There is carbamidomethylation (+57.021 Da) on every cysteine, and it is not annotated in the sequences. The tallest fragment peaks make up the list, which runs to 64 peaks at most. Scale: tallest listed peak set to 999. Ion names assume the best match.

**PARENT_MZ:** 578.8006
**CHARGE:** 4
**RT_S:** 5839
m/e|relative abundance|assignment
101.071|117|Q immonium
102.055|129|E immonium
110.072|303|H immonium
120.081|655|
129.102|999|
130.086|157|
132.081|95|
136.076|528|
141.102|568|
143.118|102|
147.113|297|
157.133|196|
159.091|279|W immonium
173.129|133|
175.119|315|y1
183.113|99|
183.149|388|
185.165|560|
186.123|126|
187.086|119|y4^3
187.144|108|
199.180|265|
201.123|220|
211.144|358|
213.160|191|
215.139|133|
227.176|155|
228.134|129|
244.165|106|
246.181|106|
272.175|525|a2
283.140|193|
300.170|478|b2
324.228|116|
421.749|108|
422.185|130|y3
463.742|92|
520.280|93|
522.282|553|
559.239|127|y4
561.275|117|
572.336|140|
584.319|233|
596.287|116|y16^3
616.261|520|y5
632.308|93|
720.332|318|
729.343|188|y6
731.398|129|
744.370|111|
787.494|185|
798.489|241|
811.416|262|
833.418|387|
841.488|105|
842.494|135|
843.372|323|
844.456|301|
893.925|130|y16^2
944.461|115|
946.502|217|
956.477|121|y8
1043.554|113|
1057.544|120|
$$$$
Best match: IWILTGDKQETAINIGHSCR (strong)
Modifications: only the fixed ones | Calculated monoisotopic mass: 2311.1743 Da | Mass error: -0.4 ppm | Bond coverage: 8 of 19 | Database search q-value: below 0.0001 | Measured neutral mass: 2311.173 Da | Stretches of unproven order: I1-W2, T5-A12, I13-N14, S18-C19

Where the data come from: This one is from Mus musculus. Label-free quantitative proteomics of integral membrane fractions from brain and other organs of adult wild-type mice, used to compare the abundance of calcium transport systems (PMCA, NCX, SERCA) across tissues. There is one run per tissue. Conditions of this sample: genotype: wild type; material: lung; extract: integral membrane fraction (carbonate-extracted); time: adult. The peptides result from digestion with trypsin.